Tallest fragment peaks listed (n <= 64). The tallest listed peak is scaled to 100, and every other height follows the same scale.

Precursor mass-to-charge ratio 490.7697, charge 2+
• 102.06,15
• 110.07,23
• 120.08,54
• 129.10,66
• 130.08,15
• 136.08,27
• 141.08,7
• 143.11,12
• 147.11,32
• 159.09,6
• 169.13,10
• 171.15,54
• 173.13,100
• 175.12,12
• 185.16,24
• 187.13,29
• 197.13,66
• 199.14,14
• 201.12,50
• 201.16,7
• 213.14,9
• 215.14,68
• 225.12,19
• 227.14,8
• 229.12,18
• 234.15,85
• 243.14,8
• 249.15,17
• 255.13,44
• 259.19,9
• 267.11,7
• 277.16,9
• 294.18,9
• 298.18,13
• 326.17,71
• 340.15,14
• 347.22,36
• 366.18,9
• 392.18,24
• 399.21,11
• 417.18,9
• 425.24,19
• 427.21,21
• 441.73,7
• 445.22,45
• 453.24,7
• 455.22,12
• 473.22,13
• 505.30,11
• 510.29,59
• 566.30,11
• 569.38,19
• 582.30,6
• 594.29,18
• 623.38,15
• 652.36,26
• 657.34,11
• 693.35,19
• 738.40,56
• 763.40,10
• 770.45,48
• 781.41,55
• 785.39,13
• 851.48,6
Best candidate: ELDIYISK
Est. probability: 99%
Mods: none
Molecular formula: C45H73N9O15
Monoisotopic mass: 979.5226 Da
Share of listed intensity explained: 29%
Neutral mass: 979.525 Da
Peak assignments:
- a1, 102.06
- imm(Y), 136.08
- y1, 147.11
- a2, 215.14
- b2-H2O, 225.12
- y2, 234.15
- b2, 243.14
- b3-H2O, 340.15
- y3, 347.22
- int. DIY, 392.18
- b4-H2O, 453.24
- y4, 510.29
- y5, 623.38
- y6, 738.40
- y7, 851.48

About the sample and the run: Enzyme: trypsin.